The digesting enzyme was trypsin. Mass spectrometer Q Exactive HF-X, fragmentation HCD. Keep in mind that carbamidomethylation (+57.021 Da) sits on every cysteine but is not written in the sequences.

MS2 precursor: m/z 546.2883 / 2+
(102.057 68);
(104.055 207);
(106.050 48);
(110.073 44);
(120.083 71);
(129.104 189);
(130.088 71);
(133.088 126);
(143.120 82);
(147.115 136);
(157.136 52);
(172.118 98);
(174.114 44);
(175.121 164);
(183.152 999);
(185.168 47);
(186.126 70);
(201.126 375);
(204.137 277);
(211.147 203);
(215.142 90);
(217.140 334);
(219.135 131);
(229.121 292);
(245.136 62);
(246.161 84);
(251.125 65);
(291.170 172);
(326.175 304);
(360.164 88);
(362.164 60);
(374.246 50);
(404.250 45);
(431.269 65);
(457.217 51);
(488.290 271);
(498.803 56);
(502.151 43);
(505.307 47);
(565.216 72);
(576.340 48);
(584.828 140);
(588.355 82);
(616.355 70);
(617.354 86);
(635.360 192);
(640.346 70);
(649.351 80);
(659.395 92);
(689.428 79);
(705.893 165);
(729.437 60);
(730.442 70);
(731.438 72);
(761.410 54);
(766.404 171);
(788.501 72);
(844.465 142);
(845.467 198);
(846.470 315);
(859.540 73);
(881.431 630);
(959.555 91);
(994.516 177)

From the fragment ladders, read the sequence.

Taking the precursor at m/z 546.2883 with its charge of 2+, we get a neutral mass of 1090.562 Da.

Reading the y ions from the C-terminus, with water plus a proton (19.018) as the start:
y1 147.115: +128.097 = K
y2 204.137: +57.022 = G
y4 374.246: +170.109 = a mass that would fit A + V, or G + L/I
y5 431.269: +57.023 = G
y6 488.290: +57.021 = G
y7 635.360: +147.070 = F
y8 766.404: +131.044 = M
y9 881.431: +115.027 = D
y10 994.516: +113.085 = L/I
Between the last y ion and the whole peptide (MH+): 97.05 = P

From a start of one proton (1.007), the b ions read from the N-terminal end:
b2 211.147: +210.140 = a mass that would fit L/I + P
b3 326.175: +115.028 = D
b4 457.217: +131.042 = M

Together the steps give PLDMFGG[170.109]GK, with each open stretch written as its mass. L = Leu or Ile.

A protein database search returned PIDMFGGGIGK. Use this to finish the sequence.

GI weighs 170.106, for the gap of 170.109.
Calculated mass 1090.548 Da; observed 1090.562 Da.

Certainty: 0.99
Labelled peaks: 104.055 = M immonium, 120.083 = F immonium, 129.104 = y1-H2O, 130.088 = y1-NH3, 147.115 = y1, 183.152 = a2, 186.126 = y2-H2O, 201.126 = int(ID-CO), 204.137 = y2, 211.147 = b2, 229.121 = int(ID), 326.175 = b3, 360.164 = int(IDM), 374.246 = y4, 431.269 = y5, 457.217 = b4, 488.290 = y6, 635.360 = y7, 766.404 = y8, 881.431 = y9, 994.516 = y10